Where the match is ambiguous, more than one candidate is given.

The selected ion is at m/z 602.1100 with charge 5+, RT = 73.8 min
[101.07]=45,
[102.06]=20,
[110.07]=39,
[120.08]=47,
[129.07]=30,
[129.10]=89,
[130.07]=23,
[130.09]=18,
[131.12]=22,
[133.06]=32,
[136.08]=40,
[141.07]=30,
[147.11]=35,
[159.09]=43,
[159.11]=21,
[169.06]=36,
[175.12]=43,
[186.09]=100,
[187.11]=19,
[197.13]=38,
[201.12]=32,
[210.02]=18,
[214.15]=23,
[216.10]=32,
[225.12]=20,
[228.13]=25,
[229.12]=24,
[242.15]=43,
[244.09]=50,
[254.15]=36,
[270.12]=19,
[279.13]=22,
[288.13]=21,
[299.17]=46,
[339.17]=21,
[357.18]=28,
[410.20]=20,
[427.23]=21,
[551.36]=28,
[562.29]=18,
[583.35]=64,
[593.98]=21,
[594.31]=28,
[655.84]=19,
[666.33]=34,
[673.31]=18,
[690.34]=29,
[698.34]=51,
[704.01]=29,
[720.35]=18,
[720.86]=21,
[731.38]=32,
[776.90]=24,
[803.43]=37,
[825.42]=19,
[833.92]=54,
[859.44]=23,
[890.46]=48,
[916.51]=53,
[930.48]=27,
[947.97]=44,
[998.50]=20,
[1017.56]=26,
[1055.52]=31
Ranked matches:
1. ANLQIDQINTDLNLERSHAQKNENAR selected as M+1 (confidence 0.90)
Modified residues: none
Calculated monoisotopic mass: 3004.5075 Da
Organism: Homo sapiens
Identified fragments: 101.07: Q immonium, 102.06: E immonium, 110.07: H immonium, 169.06: b2-NH3, 175.12: y1, 186.09: b2, 299.17: b3, 357.18: int QID, 410.20: b4-NH3, 427.23: b4, 593.98: y15³⁺, 594.31: y15³⁺ isotope, 655.84: y11²⁺, 704.01: y18³⁺, 720.35: y12²⁺, 720.86: y12²⁺ isotope, 731.38: y6, 776.90: y13²⁺, 825.42: y14-NH3²⁺, 833.92: y14²⁺, 859.44: y7, 890.46: y15²⁺, 930.48: y8, 947.97: y16²⁺, 998.50: y17²⁺, 1055.52: y18²⁺

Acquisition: Species of origin: Homo sapiens. Protease for the digest: trypsin. Precursor fragmentation: HCD.